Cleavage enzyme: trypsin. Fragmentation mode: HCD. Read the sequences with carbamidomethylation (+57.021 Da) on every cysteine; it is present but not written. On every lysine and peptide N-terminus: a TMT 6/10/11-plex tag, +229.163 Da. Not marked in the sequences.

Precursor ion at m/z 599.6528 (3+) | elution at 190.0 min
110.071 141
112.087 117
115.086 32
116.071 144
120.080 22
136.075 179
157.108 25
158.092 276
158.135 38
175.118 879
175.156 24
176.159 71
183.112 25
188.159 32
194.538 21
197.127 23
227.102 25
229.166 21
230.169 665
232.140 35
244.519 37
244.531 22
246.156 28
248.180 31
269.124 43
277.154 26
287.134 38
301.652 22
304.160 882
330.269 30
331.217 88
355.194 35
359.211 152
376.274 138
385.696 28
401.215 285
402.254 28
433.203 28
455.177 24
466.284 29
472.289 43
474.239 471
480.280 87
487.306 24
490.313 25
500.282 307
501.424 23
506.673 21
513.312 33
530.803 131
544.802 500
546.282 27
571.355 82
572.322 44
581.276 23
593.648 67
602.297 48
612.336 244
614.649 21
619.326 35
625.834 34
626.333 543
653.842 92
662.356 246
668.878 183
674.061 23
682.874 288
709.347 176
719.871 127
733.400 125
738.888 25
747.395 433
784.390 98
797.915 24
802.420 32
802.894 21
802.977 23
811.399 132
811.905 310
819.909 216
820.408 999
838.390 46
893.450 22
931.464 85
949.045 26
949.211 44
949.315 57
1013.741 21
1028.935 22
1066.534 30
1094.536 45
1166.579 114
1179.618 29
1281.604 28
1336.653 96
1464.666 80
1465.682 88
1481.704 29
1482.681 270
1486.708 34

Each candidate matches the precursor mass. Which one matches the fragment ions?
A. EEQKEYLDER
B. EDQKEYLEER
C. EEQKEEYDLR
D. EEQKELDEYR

Option: B; peptide: EDQKEYLEER. In terms of matched b and y ions, the counts are 6 for A, 16 for B, 4 for C and 4 for D.

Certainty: secure
Assigned peaks: y(1) = 175.118, y(2) = 304.160, y(3) = 433.203, y(4) = 546.282, y(5) = 709.347, y(6) = 838.390, y(8) 2+ = 662.356, y(9) 2+ = 719.871, b(1) = 359.211, b(2) = 474.239, b(3) = 602.297, b(4) 2+ = 480.280, b(5) 2+ = 544.802, b(6) 2+ = 626.333, b(7) 2+ = 682.874, b(8) 2+ = 747.395, y(1)-H2O = 157.108, y(1)-NH3 = 158.092, y(2)-NH3 = 287.134, y(8)-NH3 2+ = 653.842, b(8)-NH3 2+ = 738.888, a(1) = 331.217, precursor-H2O 3+ = 593.648, int YL = 277.154, int KE = 487.306, imm(R-NH3) = 112.087, imm(Y) = 136.075, whole tag = 230.169